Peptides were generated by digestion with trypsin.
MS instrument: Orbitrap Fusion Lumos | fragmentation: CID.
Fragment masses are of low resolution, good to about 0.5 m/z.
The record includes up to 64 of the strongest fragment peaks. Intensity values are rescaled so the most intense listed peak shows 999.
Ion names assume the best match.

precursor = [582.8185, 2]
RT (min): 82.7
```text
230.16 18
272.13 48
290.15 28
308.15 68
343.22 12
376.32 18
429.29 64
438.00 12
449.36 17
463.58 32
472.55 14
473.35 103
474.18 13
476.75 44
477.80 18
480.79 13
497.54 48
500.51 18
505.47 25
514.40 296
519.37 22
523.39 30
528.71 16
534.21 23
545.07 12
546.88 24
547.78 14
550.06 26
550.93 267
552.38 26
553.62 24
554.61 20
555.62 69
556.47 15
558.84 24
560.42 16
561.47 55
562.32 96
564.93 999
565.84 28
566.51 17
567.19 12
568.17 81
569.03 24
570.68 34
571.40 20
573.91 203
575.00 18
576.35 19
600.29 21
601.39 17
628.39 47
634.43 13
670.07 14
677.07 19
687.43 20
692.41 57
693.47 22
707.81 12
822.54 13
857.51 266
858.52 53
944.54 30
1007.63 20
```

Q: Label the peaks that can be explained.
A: y3-18 = 290.15, y3 = 308.15, y6 = 564.93, y6+i = 565.84, p-18^2 = 573.91, b3 = 600.29, b6 = 857.51, b6+i = 858.52, b7 = 944.54

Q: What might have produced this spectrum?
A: [TMT6plex]-QELSGISTT [0.85]; else anything else [0.15]

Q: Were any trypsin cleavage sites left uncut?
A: Zero missed sites.

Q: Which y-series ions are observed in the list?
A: y3 and y6.

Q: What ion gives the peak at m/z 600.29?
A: The ion b3 gives the peak at m/z 600.29; it corresponds to the first 3 residues (QEL), charge 1+.

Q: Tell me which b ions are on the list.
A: b3, b6 and b7.